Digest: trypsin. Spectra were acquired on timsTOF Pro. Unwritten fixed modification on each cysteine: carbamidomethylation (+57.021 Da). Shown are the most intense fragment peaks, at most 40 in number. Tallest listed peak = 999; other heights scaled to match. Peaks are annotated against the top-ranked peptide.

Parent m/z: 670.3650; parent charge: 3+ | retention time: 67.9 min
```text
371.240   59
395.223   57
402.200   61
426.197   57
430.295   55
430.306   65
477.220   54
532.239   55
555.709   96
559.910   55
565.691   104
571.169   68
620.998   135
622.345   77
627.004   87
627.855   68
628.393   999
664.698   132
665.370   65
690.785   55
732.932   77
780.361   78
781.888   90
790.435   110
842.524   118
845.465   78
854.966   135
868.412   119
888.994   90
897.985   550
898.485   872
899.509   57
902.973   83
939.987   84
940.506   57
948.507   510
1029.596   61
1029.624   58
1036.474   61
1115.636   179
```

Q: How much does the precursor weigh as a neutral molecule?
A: Evaluating 3 × (m/z − 1.00728) gives 2008.073 Da.

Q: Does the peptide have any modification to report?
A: Modifications to report: none.

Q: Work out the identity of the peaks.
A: y(7)^2+ = 371.240, y(4) = 430.306, y(6) = 628.393, prec-NH3^3+ = 664.698, y(13)^2+ = 732.932, b(14)-NH3^2+ = 781.888, y(14)^2+ = 790.435, y(8) = 842.524, y(15)-H2O^2+ = 845.465, y(16)-H2O^2+ = 888.994, y(16)^2+ = 897.985, y(16)^2+ isotope = 898.485, y(17)-NH3^2+ = 939.987, y(17)^2+ = 948.507, y(10) = 1115.636

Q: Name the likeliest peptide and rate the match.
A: ITSQDVLHSWTIPTLGLK (99%)

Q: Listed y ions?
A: y4, y6, y7, y8, y10, y13, y14, y16 and y17.